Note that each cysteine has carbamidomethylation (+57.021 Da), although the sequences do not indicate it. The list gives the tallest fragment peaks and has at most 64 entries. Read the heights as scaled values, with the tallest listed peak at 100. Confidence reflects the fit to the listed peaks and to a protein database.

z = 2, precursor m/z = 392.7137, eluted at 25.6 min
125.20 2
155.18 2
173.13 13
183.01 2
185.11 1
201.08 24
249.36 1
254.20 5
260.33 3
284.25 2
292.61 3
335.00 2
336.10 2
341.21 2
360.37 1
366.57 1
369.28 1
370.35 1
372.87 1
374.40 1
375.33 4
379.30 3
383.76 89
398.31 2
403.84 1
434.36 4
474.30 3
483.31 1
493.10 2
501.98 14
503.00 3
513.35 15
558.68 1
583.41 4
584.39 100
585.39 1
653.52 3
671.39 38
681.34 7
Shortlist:
#1 LSADNVR[Label:13C(6)15N(4)] (prob. 0.99)
Precursor error: +1.8 ppm; Intensity explained: 82%; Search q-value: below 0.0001; Protein match: Transaldolase (NWMN_1672, A0A0H3K955); Location: 108-114; Taxon: Staphylococcus aureus; Neutral mass: 783.413 Da; Stretches of unproven order: V6-R7
Matched peaks: a(2) at 173.13, b(2)-H2O at 183.01, b(2) at 201.08, b(3)-H2O at 254.20, y(2) at 284.25, y(5)++ at 292.61, precursor-H2O++ at 383.76, y(3) at 398.31, y(4) at 513.35, b(6)-NH3 at 583.41, y(5) at 584.39, y(5) M+1 at 585.39, y(6)-H2O at 653.52, y(6) at 671.39

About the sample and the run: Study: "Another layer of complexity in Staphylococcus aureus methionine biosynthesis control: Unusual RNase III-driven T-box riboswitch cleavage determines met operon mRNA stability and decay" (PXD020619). The sample analysed here came from Staphylococcus aureus subsp. aureus str. Newman. The peptides result from digestion with trypsin. MS/MS fragmentation: CID. Fragment masses are of low resolution, good to about 0.5 m/z.